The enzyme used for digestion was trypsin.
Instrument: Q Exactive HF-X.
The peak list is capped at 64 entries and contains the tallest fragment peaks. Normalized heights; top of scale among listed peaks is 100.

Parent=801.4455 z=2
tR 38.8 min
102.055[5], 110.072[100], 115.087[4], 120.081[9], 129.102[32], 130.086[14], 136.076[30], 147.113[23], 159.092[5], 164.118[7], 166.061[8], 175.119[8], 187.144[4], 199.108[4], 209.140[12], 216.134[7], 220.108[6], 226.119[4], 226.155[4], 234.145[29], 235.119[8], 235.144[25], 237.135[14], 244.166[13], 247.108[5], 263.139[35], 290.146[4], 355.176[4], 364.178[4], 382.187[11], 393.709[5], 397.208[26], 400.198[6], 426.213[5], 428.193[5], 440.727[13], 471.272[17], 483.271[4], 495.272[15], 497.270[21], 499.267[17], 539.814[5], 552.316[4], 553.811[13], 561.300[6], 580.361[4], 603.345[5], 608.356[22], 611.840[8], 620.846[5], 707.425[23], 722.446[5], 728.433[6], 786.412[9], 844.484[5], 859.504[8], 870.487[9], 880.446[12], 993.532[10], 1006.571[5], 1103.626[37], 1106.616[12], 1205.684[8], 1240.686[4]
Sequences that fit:
  VYVHPFHLLVYSK 99%
Modifications: none | Monoisotopic mass: 1600.8766 Da | Error: -0.1 ppm | Explained intensity: 81% | Bond coverage: 11 of 12 | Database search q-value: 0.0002 | Neutral mass: 1600.876 Da
Ion assignments: 147.11 is y(1) +K | 234.15 is y(2) +S | 397.21 is y(3) +Y | 722.45 is y(6) +LLV | 859.50 is y(7) +H | 1006.57 is y(8) +F | 1103.63 is y(9) +P | 552.32 is y(9)++ | 1240.69 is y(10) +H | 620.85 is y(10)++ | 263.14 is b(2) +VY | 499.27 is b(4) +VH | 880.45 is b(7) +PFH | 440.73 is b(7)++ | 993.53 is b(8) +L | 497.27 is b(8)++ | 1106.62 is b(9) +L | 553.81 is b(9)++ | 1205.68 is b(10) +V | 603.35 is b(10)++ | 129.10 is y(1)-H2O | 130.09 is y(1)-NH3 | 216.13 is y(2)-H2O | 495.27 is y(8)-NH3++ | 611.84 is y(10)-H2O++ | 235.14 is a(2) | 471.27 is a(4) | 209.14 is internal VH-CO | 235.12 is internal HP | 237.14 is internal VH | 382.19 is internal HPF | 400.20 is internal YVH | 608.36 is internal PFHLL | 707.43 is internal PFHLLV | 110.07 is immonium H | 120.08 is immonium F | 136.08 is immonium Y